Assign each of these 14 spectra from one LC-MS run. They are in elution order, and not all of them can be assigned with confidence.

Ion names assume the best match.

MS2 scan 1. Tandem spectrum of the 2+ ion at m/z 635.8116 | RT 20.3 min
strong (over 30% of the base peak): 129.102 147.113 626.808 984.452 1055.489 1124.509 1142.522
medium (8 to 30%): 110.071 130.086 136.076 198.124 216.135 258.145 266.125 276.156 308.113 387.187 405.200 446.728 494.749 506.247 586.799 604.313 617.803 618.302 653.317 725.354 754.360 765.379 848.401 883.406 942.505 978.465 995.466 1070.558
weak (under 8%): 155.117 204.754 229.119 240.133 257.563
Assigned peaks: y1-H2O (129.10), y1-NH3 (130.09), y1 (147.11), b2-H2O (198.12), b2 (216.14), y2-H2O (258.15), y2 (276.16), y3-H2O (387.19), y3 (405.20), y4 (506.25), b6 (618.30), parent-H2O^2 (626.81), y5 (653.32), y6 (754.36), b7 (765.38), y7 (883.41), y8 (984.45), b9 (995.47), y9 (1055.49), b10 (1124.51), y10 (1142.52)
Candidate peptides:
- KSATETFTEEK [99%]
Chemical formula: C54H87N13O22; Measured neutral mass: 1269.609 Da

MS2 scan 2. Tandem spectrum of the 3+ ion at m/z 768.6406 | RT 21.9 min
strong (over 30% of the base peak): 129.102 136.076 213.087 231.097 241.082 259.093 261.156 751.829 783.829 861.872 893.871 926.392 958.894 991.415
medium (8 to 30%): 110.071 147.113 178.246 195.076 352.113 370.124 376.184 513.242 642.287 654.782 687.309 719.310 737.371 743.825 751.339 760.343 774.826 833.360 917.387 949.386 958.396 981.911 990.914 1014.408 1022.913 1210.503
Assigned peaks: Imm-H (110.07), y1-H2O (129.10), Imm-Y (136.08), y1 (147.11), a2 (231.10), b2-H2O (241.08), b2 (259.09), y3 (261.16), b3-H2O (370.12), y4 (376.18), y5 (513.24), y6 (642.29), y11^2 (654.78), y12-CH4SO^2 (687.31), y12^2 (719.31), y13-CH4SO^2 (751.83), y13-H2O^2 (774.83), y13^2 (783.83), y15-CH4SO^2 (861.87), y15^2 (893.87), y16-CH4SO^2 (926.39), y16-H2O^2 (949.39), y16^2 (958.40), y16^2 13C (958.89), y17-CH4SO^2 (990.91), y17-CH4SO^2 13C (991.42), y17-NH3^2 (1014.41), y17^2 (1022.91)
Candidate peptides:
- EEEEGYEEM(ox)REAYEHDGGK as its M+1 isotope [99%]
Chemical formula: C94H135N25O41S; Measured neutral mass: 2302.900 Da (M+1 peak)

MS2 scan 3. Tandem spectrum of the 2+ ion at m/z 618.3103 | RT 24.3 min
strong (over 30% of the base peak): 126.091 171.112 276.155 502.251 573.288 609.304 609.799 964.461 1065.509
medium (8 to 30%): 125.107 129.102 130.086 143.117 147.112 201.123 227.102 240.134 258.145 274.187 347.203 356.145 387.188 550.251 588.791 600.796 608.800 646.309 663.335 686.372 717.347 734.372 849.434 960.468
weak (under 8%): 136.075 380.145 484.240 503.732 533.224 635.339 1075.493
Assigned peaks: y1-H2O (129.10), y1-NH3 (130.09), Imm-Y (136.08), a1 (143.12), y1 (147.11), b1 (171.11), PE internal (227.10), y2-H2O (258.15), y2 (276.16), PEE internal (356.15), TDY internal (380.15), b3 (387.19), y4-H2O (484.24), y4 (502.25), b4-NH3 (533.22), b4 (550.25), y5 (573.29), parent-H2O^2 (609.30), parent-NH3^2 (609.80), a5 (635.34), b5-NH3 (646.31), b5 (663.34), y6 (686.37), b6-NH3 (717.35), b6 (734.37), y7 (849.43), b8 (960.47), y8 (964.46), y9 (1065.51)
Candidate peptides:
- (ac)-KTDYIAPEEK [90%]
Chemical formula: C55H86N12O20; Measured neutral mass: 1234.606 Da

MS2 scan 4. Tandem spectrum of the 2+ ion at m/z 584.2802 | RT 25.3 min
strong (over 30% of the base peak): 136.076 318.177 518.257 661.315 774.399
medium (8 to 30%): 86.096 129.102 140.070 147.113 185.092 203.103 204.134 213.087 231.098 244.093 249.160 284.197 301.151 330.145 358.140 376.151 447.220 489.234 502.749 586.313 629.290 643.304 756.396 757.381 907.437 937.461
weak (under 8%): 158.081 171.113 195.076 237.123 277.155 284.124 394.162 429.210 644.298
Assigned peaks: Imm-L/I (86.10), y1-H2O (129.10), Imm-Y (136.08), y1 (147.11), a2 (203.10), y2 (204.13), b2-H2O (213.09), b2 (231.10), EN internal (244.09), YL-CO internal (249.16), YL internal (277.16), y3-NH3 (301.15), y3 (318.18), b3-H2O (376.15), b3 (394.16), y4-H2O (429.21), y4 (447.22), b4-H2O (489.23), y5 (518.26), y6-H2O (643.30), y6 (661.32), y7 (774.40), y8 (937.46)
Candidate peptides:
- ETYLE(me)AENGK [90%]
Chemical formula: C50H78N12O20; Measured neutral mass: 1166.546 Da

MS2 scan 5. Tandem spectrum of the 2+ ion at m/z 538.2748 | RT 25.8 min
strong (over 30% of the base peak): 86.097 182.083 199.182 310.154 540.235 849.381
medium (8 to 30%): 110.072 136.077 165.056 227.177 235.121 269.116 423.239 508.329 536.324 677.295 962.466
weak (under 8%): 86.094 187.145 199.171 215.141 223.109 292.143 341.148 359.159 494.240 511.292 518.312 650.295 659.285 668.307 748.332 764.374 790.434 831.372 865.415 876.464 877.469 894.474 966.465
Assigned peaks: Imm-L/I (86.10), Imm-H (110.07), Imm-Y (136.08), y1 (182.08), LT-CO internal (187.15), a2 (199.18), LT internal (215.14), b2 (227.18), HP internal (235.12), y2 (269.12), TAH-H2O internal (292.14), TAH internal (310.15), PSSS internal (359.16), LTAH internal (423.24), a5 (508.33), b5-H2O (518.31), b5 (536.32), y5 (540.24), y6-H2O (659.29), y6 (677.30), y7 (748.33), y8-H2O (831.37), y8 (849.38), b9-H2O (876.46), b9 (894.47), y9 (962.47)
Candidate peptides:
- LLTAHPSSSY [99%]
Chemical formula: C48H74N12O16; Measured neutral mass: 1074.535 Da

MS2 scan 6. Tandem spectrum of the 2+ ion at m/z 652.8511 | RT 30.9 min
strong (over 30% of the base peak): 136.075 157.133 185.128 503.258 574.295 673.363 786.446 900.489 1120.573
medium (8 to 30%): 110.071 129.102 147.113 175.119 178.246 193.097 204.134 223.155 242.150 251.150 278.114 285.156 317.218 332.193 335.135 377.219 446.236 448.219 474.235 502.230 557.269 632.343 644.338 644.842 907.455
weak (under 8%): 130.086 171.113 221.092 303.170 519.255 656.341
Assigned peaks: y1-H2O (129.10), y1-NH3 (130.09), Imm-Y (136.08), y1 (147.11), a2 (157.13), IG internal (171.11), b2 (185.13), GY-CO internal (193.10), y2 (204.13), GY internal (221.09), b3 (242.15), YN internal (278.11), y3 (332.19), GYN internal (335.14), y4 (446.24), IGYN internal (448.22), b5-NH3 (502.23), y5 (503.26), b5 (519.26), y6-NH3 (557.27), y6 (574.30), b6 (632.34), parent-NH3^2 (644.34), parent-NH3^2 13C (644.84), y7-NH3 (656.34), y7 (673.36), y8 (786.45), y9 (900.49), y11 (1120.57)
Candidate peptides:
- AIGYNLVAGNQGK [99%]
Chemical formula: C57H93N17O18; Measured neutral mass: 1303.688 Da

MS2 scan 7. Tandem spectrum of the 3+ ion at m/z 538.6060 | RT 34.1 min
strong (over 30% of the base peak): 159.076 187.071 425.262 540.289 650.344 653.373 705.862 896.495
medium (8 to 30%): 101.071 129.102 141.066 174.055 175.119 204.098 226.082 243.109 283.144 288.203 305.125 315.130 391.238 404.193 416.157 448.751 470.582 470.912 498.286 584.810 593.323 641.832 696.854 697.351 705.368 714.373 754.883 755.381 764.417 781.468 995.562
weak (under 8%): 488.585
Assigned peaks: Imm-Q (101.07), a2 (159.08), y1 (175.12), b2 (187.07), QN internal (243.11), y2 (288.20), NW(kyn) internal (305.13), b3 (315.13), y6^2 (391.24), NW(kyn)V internal (404.19), y3 (425.26), y7^2 (448.75), y8^2 (498.29), y4 (540.29), y9-NH3^2 (584.81), y9^2 (593.32), y10-NH3^2 (641.83), y10^2 (650.34), y5 (653.37), y11-H2O^2 (705.37), y11-NH3^2 (705.86), y11^2 (714.37), y6 (781.47), y7 (896.50), y8 (995.56)
Candidate peptides:
- DAQNW(kyn)VDKIDHLR [90%]
Chemical formula: C69H108N22O23; Measured neutral mass: 1612.796 Da

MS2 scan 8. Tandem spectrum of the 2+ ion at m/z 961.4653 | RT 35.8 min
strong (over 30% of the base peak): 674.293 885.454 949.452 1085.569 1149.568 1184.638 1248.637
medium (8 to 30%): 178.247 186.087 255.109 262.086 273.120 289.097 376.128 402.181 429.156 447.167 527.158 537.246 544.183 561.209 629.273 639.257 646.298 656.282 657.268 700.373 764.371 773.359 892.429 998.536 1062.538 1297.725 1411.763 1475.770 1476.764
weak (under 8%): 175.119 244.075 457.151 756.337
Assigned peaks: -
Candidate peptides: unknown
Measured neutral mass: 1920.916 Da

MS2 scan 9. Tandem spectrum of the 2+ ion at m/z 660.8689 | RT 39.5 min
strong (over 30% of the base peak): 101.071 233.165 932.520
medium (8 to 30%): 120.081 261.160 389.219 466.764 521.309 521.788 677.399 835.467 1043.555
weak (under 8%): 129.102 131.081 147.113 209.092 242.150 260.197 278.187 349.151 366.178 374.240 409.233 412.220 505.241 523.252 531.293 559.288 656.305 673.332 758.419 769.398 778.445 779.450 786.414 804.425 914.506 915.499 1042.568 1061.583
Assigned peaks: Imm-Q (101.07), Imm-F (120.08), y1-H2O (129.10), y1 (147.11), a2 (233.17), LQ internal (242.15), y2 (260.20), b2 (261.16), y3 (374.24), b3 (389.22), y7-H2O^2 (409.23), PGTK(fo) internal (412.22), y8^2 (466.76), y4 (521.31), y9-H2O^2 (521.79), K(fo)FNL internal (531.29), PGTK(fo)F internal (559.29), PGTK(fo)FN internal (673.33), y5 (677.40), y6 (778.45), y7 (835.47), y8-H2O (914.51), y8-NH3 (915.50), y8 (932.52), y9-H2O (1042.57), y9-NH3 (1043.56)
Candidate peptides:
- FLQPGTK(fo)FNLK [90%]
Chemical formula: C63H97N15O16; Measured neutral mass: 1319.723 Da

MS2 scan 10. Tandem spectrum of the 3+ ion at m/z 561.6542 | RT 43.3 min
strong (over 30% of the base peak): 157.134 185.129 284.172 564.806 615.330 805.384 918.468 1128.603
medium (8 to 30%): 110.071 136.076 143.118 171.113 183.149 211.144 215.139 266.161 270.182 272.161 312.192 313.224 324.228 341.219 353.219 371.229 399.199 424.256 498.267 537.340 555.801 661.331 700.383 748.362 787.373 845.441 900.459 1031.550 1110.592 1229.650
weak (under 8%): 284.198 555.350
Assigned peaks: Imm-H (110.07), Imm-Y (136.08), AV-CO internal (143.12), a2 (157.13), AV internal (171.11), PI-CO internal (183.15), b2 (185.13), PI internal (211.14), IT internal (215.14), y2-H2O (266.16), VGI internal (270.18), GIT internal (272.16), y2 (284.17), b3 (284.20), ITP internal (312.19), a4 (313.22), PIL internal (324.23), b4 (341.22), VGIT internal (371.23), y3 (399.20), y4 (498.27), b6-H2O (537.34), b6 (555.35), y10-H2O^2 (555.80), y10^2 (564.81), y11^2 (615.33), y5 (661.33), y13^2 (700.38), y6 (748.36), y7-H2O (787.37), y7 (805.38), y8-H2O (900.46), y8 (918.47), y9 (1031.55), y10-H2O (1110.59), y10 (1128.60), y11 (1229.65)
Candidate peptides:
- LAVGITPILGSYVDHK [99%]
Chemical formula: C78H127N19O22; Measured neutral mass: 1681.941 Da

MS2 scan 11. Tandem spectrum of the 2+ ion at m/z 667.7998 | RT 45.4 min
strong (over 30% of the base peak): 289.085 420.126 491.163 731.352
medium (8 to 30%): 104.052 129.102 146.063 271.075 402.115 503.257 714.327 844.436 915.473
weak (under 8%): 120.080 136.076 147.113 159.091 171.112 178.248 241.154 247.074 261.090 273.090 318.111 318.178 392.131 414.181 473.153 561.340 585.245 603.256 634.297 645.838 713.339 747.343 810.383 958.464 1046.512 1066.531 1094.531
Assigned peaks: Imm-M (104.05), y1-H2O (129.10), a1 (146.06), y1 (147.11), DM internal (247.07), a2 (261.09), b2-H2O (271.08), b2 (289.09), DMA internal (318.11), y3 (318.18), a3 (392.13), b3-H2O (402.12), PMGQ internal (414.18), b3 (420.13), b4-H2O (473.15), b4 (491.16), y5 (503.26), PMGQGN internal (585.25), y6 (634.30), y7-NH3 (714.33), y7 (731.35), y8 (844.44), y9 (915.47), y10 (1046.51)
Candidate peptides:
- (ac)-MDMALPMGQGNK [75%]
- none of these [25%]
Measured neutral mass: 1333.585 Da

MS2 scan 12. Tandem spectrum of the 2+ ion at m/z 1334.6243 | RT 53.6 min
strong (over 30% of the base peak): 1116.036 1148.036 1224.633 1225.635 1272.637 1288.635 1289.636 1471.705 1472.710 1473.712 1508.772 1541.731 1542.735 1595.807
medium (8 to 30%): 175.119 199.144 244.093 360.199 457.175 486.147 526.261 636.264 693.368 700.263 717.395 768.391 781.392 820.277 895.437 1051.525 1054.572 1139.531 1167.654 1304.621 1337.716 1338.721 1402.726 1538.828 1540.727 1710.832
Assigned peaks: y1 (175.12), y6 (693.37), y9 (1054.57), y10 (1167.65), y13 (1508.77), y14 (1595.81)
Candidate peptides:
- STANPPM(ox)DQNSPEDIFTLGNYLAR as its M+1 isotope [90%]
Chemical formula: C114H175N31O41S; Measured neutral mass: 2667.234 Da (M+1 peak)

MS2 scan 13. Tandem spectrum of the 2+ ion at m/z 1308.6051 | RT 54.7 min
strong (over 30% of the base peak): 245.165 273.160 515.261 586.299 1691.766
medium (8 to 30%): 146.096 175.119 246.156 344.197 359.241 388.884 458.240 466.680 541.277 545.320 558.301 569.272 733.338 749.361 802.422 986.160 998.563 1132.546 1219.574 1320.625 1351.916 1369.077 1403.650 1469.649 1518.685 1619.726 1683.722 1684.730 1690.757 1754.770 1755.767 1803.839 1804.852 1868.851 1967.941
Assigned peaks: y1 (175.12), a2 (245.17), y2 (246.16), b2 (273.16), b3 (344.20), y3 (359.24), b4 (458.24), b5 (515.26), y4 (545.32), a6 (558.30), b6-NH3 (569.27), b6 (586.30), b7 (749.36), y6 (802.42), y9 (1132.55), y10 (1219.57), y11 (1320.63), y12-CH4SO (1403.65), y13-CH4SO (1518.69), y14-CH4SO (1619.73), y14 (1683.72), y14 13C (1684.73), y15 (1754.77), y15 13C (1755.77)
Candidate peptides:
- (+26)-VFANGAYLATDM(ox)TSSNEQEWLAR [90%]
Measured neutral mass: 2615.196 Da

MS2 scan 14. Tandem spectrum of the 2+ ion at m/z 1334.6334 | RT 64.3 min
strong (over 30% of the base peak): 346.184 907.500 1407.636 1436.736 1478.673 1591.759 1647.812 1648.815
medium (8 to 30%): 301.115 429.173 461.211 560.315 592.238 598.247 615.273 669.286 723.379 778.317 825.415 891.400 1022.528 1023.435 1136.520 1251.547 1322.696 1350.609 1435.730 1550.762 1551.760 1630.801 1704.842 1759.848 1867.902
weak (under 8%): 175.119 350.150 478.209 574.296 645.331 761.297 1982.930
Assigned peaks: y1 (175.12), y4 (346.18), y5 (461.21), y6 (574.30), b6-NH3 (598.25), b6 (615.27), y7 (645.33), b7-NH3 (669.29), y10 (1023.44), y11 (1136.52), y12 (1251.55), y13 (1350.61), y14 (1407.64), y15 (1478.67), y16 (1591.76), y17 (1704.84), y18 (1867.90), y19 (1982.93)
Candidate peptides:
- NDGTNLADYLLAGVDISC(cam)MAIDGGGR [90%]
Chemical formula: C110H178N32O41S2; Measured neutral mass: 2667.252 Da

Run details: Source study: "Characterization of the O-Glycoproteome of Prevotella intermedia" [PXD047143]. Organism(s): Prevotella intermedia ATCC 25611 = DSM 20706. Proteins were proteolysed with trypsin. Measurements were performed with Orbitrap Fusion Lumos as the instrument.